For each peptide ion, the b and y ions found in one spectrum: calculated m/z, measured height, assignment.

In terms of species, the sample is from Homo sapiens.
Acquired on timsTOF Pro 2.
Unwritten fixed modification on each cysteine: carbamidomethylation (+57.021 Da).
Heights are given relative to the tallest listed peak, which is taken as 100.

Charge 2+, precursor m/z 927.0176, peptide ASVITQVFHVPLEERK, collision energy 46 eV
600.335: I = 68 b6 / 699.404: I = 82 b7 / 771.436: I = 82 y6 / 846.472: I = 44 b8 / 983.531: I = 34 b9
1007.563: I = 52 y8 / 1082.599: I = 100 b10 / 1154.632: I = 55 y9 / 1381.759: I = 65 y11

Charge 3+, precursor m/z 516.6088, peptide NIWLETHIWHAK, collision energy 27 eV
355.209: I = 48 y3 / 511.264: I = 44 y8²⁺ / 567.806: I = 100 y9²⁺ / 654.372: I = 52 y5 / 660.846: I = 58 y10²⁺
791.431: I = 14 y6 / 892.479: I = 35 y7 / 1021.521: I = 22 y8 / 1134.605: I = 63 y9

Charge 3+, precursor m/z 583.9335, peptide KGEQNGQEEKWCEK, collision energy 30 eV
436.186: I = 48 y3 / 614.289: I = 46 b6 / 622.265: I = 100 y4 / 654.288: I = 77 y10²⁺ / 742.348: I = 23 b7
750.360: I = 45 y5 / 782.838: I = 37 y12²⁺ / 802.344: I = 6 b13²⁺ / 811.349: I = 66 y13²⁺ / 871.390: I = 31 b8
879.403: I = 37 y6 / 1008.445: I = 21 y7

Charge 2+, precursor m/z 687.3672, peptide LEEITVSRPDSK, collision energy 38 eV
243.134: I = 25 b2 / 372.177: I = 33 b3 / 446.225: I = 13 y4 / 485.261: I = 29 b4 / 602.326: I = 41 y5
689.358: I = 100 y6 / 788.426: I = 38 y7 / 889.474: I = 47 y8 / 928.510: I = 18 b8 / 1002.558: I = 15 y9
1131.600: I = 44 y10 / 1140.589: I = 51 b10 / 1260.643: I = 22 y11

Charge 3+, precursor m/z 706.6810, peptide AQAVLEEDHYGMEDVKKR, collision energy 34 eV
271.140: I = 27 b3 / 370.208: I = 20 b4 / 431.309: I = 29 y3 / 453.247: I = 16 y7²⁺ / 481.758: I = 44 y8²⁺
483.293: I = 32 b5 / 530.377: I = 10 y4 / 631.819: I = 38 y10²⁺ / 645.404: I = 37 y5 / 689.333: I = 32 y11²⁺
753.854: I = 69 y12²⁺ / 818.375: I = 42 y13²⁺ / 856.405: I = 24 b8 / 874.917: I = 32 y14²⁺ / 905.487: I = 28 y7
924.451: I = 64 y15²⁺ / 959.970: I = 100 y16²⁺ / 962.509: I = 4 y8 / 1125.572: I = 12 y9 / 1156.527: I = 17 b10

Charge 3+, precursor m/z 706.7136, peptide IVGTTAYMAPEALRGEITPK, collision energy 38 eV
371.229: I = 58 b4 / 641.362: I = 100 y12²⁺ / 706.882: I = 81 y13²⁺ / 788.414: I = 99 y14²⁺ / 823.932: I = 51 y15²⁺
837.417: I = 49 b8 / 874.456: I = 99 y16²⁺ / 908.455: I = 49 b9 / 924.980: I = 50 y17²⁺ / 953.491: I = 73 y18²⁺
1210.679: I = 25 y11 / 1281.716: I = 30 y12

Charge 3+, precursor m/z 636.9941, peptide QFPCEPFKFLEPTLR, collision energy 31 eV
276.134: I = 24 b2 / 486.303: I = 21 y4 / 502.300: I = 32 y8²⁺ / 615.346: I = 13 y5 / 624.361: I = 19 y10²⁺
728.430: I = 30 y6 / 817.424: I = 100 y13²⁺ / 875.499: I = 30 y7 / 906.381: I = 3 b7 / 1003.594: I = 19 y8
1034.476: I = 8 b8 / 1247.715: I = 32 y10

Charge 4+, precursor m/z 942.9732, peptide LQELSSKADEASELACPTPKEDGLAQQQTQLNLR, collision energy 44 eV
402.246: I = 67 y3 / 643.389: I = 62 y5 / 694.831: I = 13 b13²⁺ / 744.436: I = 92 y6 / 857.473: I = 82 b8
866.907: I = 53 b16²⁺ / 872.495: I = 48 y7 / 919.990: I = 56 y16²⁺ / 1000.553: I = 69 y8 / 1019.040: I = 96 y18²⁺
1099.055: I = 74 y19²⁺ / 1101.542: I = 100 b10 / 1128.612: I = 75 y9 / 1191.116: I = 82 y21²⁺ / 1199.649: I = 66 y10
1285.618: I = 74 b24²⁺ / 1321.137: I = 66 b25²⁺ / 1385.166: I = 52 b26²⁺ / 1388.654: I = 35 b13 / 1501.738: I = 38 b14

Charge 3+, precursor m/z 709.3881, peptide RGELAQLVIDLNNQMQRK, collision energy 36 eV
303.214: I = 52 y2 / 328.180: I = 79 b6²⁺ / 345.689: I = 56 y5²⁺ / 384.722: I = 82 b7²⁺ / 434.256: I = 63 b8²⁺
456.257: I = 32 b4 / 459.732: I = 80 y7²⁺ / 490.798: I = 57 b9²⁺ / 516.274: I = 60 y8²⁺ / 527.294: I = 52 b5
562.313: I = 54 y4 / 655.352: I = 44 b6 / 690.372: I = 46 y5 / 718.896: I = 100 b13²⁺ / 736.406: I = 59 y12²⁺
768.436: I = 56 b7 / 804.414: I = 38 y6 / 867.505: I = 46 b8 / 918.457: I = 68 y7 / 980.589: I = 26 b9
985.528: I = 57 y17²⁺ / 1031.542: I = 56 y8 / 1095.616: I = 64 b10 / 1146.568: I = 52 y9 / 1259.652: I = 42 y10
1358.721: I = 46 y11 / 1471.805: I = 39 y12

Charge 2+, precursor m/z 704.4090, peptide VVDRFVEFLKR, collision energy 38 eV
563.366: I = 100 y4 / 692.409: I = 68 y5 / 791.477: I = 9 y6 / 845.452: I = 80 b7 / 938.546: I = 9 y7
992.520: I = 52 b8 / 1105.604: I = 100 b9 / 1233.699: I = 28 b10

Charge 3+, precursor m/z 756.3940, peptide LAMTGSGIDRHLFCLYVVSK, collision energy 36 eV
316.169: I = 57 b3 / 333.213: I = 39 y3 / 417.217: I = 85 b4 / 474.238: I = 85 b5 / 561.270: I = 91 b6
570.285: I = 68 b11²⁺ / 626.827: I = 77 b12²⁺ / 700.361: I = 68 b13²⁺ / 708.429: I = 33 y6 / 711.390: I = 69 y11²⁺
768.903: I = 74 y12²⁺ / 780.377: I = 100 b14²⁺ / 836.919: I = 68 b15²⁺ / 853.956: I = 68 y14²⁺ / 868.460: I = 48 y7
897.472: I = 87 y15²⁺ / 918.450: I = 65 b16²⁺ / 925.983: I = 64 y16²⁺ / 967.984: I = 73 b17²⁺ / 976.507: I = 60 y17²⁺
1015.528: I = 50 y8 / 1017.519: I = 53 b18²⁺ / 1042.027: I = 81 y18²⁺ / 1061.035: I = 94 b19²⁺ / 1077.545: I = 91 y19²⁺
1128.612: I = 40 y9

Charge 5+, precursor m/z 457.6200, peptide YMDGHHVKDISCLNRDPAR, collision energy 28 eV
343.209: I = 100 y3 / 421.236: I = 50 y7²⁺ / 458.236: I = 38 y4 / 501.251: I = 44 y8²⁺ / 544.767: I = 59 y9²⁺
601.309: I = 38 y10²⁺ / 658.822: I = 90 y11²⁺ / 722.870: I = 76 y12²⁺ / 728.380: I = 35 y6 / 741.277: I = 31 b6
772.404: I = 34 y13²⁺ / 840.934: I = 40 y14²⁺ / 1201.611: I = 5 y10